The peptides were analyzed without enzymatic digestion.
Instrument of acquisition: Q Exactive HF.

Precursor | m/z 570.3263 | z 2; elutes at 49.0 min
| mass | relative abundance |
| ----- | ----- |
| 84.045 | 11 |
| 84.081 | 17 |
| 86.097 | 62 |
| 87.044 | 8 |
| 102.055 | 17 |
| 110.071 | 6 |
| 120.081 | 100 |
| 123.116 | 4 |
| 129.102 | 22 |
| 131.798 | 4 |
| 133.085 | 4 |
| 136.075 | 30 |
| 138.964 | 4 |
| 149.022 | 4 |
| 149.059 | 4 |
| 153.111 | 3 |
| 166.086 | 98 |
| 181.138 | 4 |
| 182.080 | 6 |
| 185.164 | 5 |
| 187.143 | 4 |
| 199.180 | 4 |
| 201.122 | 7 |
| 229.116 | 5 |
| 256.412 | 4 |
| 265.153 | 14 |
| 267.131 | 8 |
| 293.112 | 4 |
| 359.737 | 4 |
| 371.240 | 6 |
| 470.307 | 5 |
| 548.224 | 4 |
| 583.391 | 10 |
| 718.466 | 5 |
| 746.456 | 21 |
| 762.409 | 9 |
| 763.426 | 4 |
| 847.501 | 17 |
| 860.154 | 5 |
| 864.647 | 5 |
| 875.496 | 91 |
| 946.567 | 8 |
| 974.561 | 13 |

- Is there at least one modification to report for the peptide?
  No.

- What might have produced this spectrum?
  ITRVLYEVF, 0.99

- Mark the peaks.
  120.081 → Imm-F
166.086 → y1
875.496 → b7
86.097 → Imm-L/I
136.075 → Imm-Y
746.456 → b6
847.501 → a7
102.055 → Imm-E
265.153 → y2
974.561 → b8
84.045 → Imm-E-H2O
583.391 → b5
946.567 → a8
201.122 → int EV-CO
371.240 → b3
229.116 → int EV
470.307 → b4
187.143 → a2
293.112 → int YE

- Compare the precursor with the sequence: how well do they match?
  We calculate m/z 570.3266, so the error is -0.5 ppm.

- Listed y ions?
  y1 and y2.

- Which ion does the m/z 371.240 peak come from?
  mz=371.240; ion=b3; description=the first 3 residues (ITR), charge 1+

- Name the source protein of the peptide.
  E3 SUMO-protein ligase ZBED1 (ZBED1, O96006), residues 247 to 255.